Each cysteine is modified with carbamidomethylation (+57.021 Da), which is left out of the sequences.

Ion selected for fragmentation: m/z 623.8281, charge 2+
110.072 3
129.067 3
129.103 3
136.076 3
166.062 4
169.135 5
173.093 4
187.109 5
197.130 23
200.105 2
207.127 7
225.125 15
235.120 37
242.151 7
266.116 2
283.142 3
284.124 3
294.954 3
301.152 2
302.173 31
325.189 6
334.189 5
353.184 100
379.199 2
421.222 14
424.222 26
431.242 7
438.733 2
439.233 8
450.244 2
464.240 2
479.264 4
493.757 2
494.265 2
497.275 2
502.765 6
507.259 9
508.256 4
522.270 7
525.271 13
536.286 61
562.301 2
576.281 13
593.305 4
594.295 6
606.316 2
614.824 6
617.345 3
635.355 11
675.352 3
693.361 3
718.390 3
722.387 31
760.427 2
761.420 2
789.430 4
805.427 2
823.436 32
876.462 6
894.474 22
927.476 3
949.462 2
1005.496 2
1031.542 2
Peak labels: {"y3": 302.173, "y4": 439.233, "y5": 536.286, "y6": 635.355, "y7": 722.387, "y8": 823.436, "y9": 894.474, "b2": 225.125, "b3": 353.184, "b4": 424.222, "b5": 525.271, "y2-18": 187.109, "y4-18": 421.222, "y6-18": 617.345, "y8-18": 805.427, "y9-18": 876.462, "y9-18^2+": 438.733, "y10-18^2+": 502.765, "b5-18": 507.259, "b6-18": 594.295, "b7-18": 693.361, "b9-18": 927.476, "b9-18^2+": 464.240, "b11-18^2+": 562.301, "a2": 197.130, "a3": 325.189, "a5": 497.275, "p-18^2+": 614.824, "AT internal": 173.093, "QA internal": 200.105, "PH-28 internal": 207.127, "PH internal": 235.120, "LQ internal": 242.151, "QAT-18 internal": 283.142, "QAT internal": 301.152, "VPH internal": 334.189, "VPHP internal": 431.242, "imm. H": 110.072}
Rank 1: [Gln->pyro-Glu]-QLQATSVPHPVS
Confidence in the match: 0.99
Modified residues: cyclisation to pyroglutamate on the N-terminus
Elemental formula: C55H87N15O18
Monoisotopic mass: 1245.6354 Da
Precursor mass error: +5.0 ppm
Explained intensity: 86%
Cleavages seen: 8 of 11
Source protein: Aurora kinase A (AURKA, O14965)
Protein positions: 78-89
Taxon: Homo sapiens
Measured neutral mass: 1245.642 Da
Order not fixed by the main ion series: Q1-L2, P10-S12

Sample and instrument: Sample from Homo sapiens. Ions fragmented via HCD.